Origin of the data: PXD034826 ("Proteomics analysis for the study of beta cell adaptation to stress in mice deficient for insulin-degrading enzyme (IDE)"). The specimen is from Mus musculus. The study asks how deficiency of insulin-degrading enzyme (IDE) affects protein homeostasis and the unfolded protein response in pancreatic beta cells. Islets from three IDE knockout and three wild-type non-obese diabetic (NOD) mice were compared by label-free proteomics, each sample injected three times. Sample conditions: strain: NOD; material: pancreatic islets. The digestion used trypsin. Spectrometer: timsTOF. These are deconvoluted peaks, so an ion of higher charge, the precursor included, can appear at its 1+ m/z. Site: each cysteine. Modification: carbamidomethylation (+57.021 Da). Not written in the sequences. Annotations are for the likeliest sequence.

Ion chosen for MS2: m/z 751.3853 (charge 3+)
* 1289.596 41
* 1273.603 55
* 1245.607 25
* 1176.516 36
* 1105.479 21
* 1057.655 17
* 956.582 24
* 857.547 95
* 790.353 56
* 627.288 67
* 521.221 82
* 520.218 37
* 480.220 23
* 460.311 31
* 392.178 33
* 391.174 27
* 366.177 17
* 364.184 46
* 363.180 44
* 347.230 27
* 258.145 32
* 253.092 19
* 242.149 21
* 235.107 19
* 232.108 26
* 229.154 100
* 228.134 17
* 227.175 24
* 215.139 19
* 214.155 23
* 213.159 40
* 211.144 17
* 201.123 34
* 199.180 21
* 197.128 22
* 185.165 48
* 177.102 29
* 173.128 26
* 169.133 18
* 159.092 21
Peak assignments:
y8	857.55
b5	627.29
b6	790.35
internal SLG	258.15
y4	460.31
y3	347.23
b4	480.22
b2	253.09
b3	366.18
y10	1057.66
Putative peptide: DHLNFYCTGSSLGNLILSIK
Estimated confidence: 90%
Lower-ranked matches: none in contention
Mods: only the fixed ones
Elemental formula: C100H158N26O31S
Precursor error: +1.5 ppm
Intensity explained: 28%
From protein: Rap1 GTPase-activating protein 2 (Rap1gap2, Q5SVL6)
Position in protein: 146-165
Protein's organism: Mus musculus
Neutral mass: 2251.134 Da
Order not shown by the fragments: D1-H2, C7-S10, S11-L12, G13-I16, S18-K20